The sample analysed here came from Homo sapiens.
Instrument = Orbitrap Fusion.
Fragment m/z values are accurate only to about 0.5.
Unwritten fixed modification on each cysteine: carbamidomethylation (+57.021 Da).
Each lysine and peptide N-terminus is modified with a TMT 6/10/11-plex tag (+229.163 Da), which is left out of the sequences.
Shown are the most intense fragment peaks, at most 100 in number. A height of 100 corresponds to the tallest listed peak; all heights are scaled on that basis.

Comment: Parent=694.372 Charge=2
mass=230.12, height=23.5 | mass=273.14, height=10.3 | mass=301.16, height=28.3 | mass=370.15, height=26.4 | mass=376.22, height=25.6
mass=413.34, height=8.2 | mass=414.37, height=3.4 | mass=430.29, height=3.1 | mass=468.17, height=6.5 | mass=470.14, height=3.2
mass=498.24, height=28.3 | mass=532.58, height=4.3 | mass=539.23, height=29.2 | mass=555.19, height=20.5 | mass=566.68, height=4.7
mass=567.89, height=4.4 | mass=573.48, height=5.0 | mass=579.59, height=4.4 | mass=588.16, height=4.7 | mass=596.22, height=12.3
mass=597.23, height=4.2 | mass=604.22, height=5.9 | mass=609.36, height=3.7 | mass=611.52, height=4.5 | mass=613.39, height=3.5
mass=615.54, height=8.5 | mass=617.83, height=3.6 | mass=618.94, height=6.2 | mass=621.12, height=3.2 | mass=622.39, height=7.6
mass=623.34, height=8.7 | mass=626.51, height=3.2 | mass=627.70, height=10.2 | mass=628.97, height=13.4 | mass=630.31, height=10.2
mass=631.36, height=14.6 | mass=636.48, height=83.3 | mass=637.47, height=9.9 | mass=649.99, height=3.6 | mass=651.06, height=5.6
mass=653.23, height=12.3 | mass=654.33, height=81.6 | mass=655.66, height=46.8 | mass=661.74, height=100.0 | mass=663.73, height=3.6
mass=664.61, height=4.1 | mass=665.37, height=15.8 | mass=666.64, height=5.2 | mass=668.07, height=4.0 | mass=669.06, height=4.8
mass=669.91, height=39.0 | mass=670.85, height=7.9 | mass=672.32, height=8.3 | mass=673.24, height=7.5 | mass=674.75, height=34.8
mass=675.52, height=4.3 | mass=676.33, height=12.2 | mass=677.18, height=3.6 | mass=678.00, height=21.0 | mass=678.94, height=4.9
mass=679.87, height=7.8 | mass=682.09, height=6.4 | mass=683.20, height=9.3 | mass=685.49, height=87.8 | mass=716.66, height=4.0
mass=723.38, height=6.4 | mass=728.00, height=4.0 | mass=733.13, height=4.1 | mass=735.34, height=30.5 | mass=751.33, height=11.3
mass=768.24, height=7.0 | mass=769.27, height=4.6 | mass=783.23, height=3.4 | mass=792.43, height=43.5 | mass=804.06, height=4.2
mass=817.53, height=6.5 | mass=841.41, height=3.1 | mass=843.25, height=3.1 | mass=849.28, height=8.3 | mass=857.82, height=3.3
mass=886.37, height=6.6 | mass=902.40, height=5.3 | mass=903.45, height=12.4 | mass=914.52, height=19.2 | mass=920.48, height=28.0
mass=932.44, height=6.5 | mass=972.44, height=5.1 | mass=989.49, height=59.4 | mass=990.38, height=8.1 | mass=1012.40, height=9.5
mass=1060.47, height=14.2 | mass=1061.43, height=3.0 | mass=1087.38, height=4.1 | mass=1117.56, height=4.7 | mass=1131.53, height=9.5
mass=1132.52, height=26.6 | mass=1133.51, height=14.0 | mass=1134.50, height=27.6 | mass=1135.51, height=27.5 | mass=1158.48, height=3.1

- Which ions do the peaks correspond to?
    376.22 y1
  539.23 y2
  735.34 y4
  792.43 y5
  920.48 y6
  301.16 b1
  468.17 b2
  596.22 b3
  653.23 b4
  849.28 b6
  1012.40 b7
  903.45 y6-NH3
  989.49 y7-H3PO4
  370.15 b2-H3PO4
  498.24 b3-H3PO4
  555.19 b4-H3PO4
  751.33 b6-H3PO4
  914.52 b7-H3PO4
  273.14 a1
  685.49 parent-H2O^2
  597.23 b3 M+1
  990.38 y7-H3PO4 M+1

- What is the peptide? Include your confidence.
  AS[+79.9663]QGPVYK [99%]

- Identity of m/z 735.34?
  The identity of the m/z 735.34 peak is y4: the last 4 residues (PVYK), charge 1+.

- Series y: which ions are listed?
  y1, y2, y4, y5 and y6.